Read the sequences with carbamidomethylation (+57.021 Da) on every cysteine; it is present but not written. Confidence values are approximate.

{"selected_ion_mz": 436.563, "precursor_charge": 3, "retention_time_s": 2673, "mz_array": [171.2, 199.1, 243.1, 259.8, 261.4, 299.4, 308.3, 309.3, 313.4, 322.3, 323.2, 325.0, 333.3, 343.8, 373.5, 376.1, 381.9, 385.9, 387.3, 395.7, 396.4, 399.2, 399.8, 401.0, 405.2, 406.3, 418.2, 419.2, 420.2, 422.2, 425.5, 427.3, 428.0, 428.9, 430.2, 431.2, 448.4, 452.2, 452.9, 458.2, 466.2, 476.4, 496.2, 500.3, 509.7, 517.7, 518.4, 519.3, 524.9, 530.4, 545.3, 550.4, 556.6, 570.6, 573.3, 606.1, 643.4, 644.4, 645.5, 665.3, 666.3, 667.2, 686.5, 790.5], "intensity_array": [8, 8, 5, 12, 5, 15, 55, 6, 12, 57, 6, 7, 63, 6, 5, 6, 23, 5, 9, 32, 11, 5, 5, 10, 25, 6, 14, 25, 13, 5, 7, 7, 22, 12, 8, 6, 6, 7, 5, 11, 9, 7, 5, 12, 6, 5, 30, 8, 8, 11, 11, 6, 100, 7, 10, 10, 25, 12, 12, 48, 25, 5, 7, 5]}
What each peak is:
  405.2 y3
  518.4 y4
  259.8 y4(2+)
  665.3 y5
  333.3 y5(2+)
  530.4 b4
  643.4 b5
  322.3 b5(2+)
  790.5 b6
  395.7 b6(2+)
  509.7 b8(2+)
  500.3 y4-18
  313.4 b5-18(2+)
  406.3 y3 13C
  519.3 y4 13C
  644.4 b5 13C
  666.3 y5 13C
Hits:
1) WKNTLFLDDR (confidence 99%)
Chemical formula: C60H90N16O17
Theoretical neutral mass: 1306.6670 Da
Cleavages seen: 5 of 9
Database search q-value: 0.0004
Protein match: Acid ceramidase (Asah1, Q6P7S1)
Protein positions: 323-332
Species: Rattus norvegicus
Precursor neutral mass: 1306.667 Da

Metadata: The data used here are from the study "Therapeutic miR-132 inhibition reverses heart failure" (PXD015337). Derived from Rattus norvegicus. Conditions of this sample: material: neonatal rat cardiomyocytes, membrane protein fraction. Digestion protease: trypsin. Mass spectrometer: Orbitrap Fusion Lumos. Fragments were measured at unit resolution, so match them within 0.5 m/z.